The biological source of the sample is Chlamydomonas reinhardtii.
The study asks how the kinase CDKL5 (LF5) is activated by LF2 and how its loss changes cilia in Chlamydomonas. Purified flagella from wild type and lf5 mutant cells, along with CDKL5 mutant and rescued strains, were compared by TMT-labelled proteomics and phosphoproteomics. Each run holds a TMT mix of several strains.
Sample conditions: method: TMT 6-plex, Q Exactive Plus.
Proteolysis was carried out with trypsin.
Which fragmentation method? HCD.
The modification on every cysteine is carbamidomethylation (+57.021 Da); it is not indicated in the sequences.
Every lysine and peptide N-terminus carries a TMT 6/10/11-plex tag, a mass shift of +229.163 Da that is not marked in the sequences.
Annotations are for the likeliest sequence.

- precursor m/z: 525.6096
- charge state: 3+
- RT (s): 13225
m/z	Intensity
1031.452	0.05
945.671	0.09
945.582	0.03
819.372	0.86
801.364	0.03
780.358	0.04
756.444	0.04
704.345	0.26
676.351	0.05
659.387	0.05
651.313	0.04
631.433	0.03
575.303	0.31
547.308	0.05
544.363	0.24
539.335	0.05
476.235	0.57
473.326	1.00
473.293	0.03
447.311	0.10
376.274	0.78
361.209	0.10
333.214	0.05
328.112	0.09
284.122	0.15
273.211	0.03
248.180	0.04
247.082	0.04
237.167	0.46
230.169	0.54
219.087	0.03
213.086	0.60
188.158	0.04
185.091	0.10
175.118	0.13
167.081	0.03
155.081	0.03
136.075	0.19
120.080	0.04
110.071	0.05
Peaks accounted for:
473.326 → y2
819.372 → b5
376.274 → y1
213.086 → DP internal
476.235 → b2
230.169 → cleaved tag
237.167 → y2 2+
575.303 → b3
704.345 → b4
544.363 → y3
284.122 → PDA internal
185.091 → DP-CO internal
361.209 → b1
328.112 → DPD internal
547.308 → a3
1031.452 → b7
333.214 → a1
676.351 → a4
659.387 → y4
756.444 → y5
801.364 → b5-H2O
Top hit: MDVEDPDAPK 99%
Modifications: only the fixed ones; Monoisotopic mass: 1573.8064 Da; Bonds covered: 9 of 9; Species: Chlamydomonas reinhardtii; Observed mass: 1573.807 Da; Residues whose order the peaks leave open: none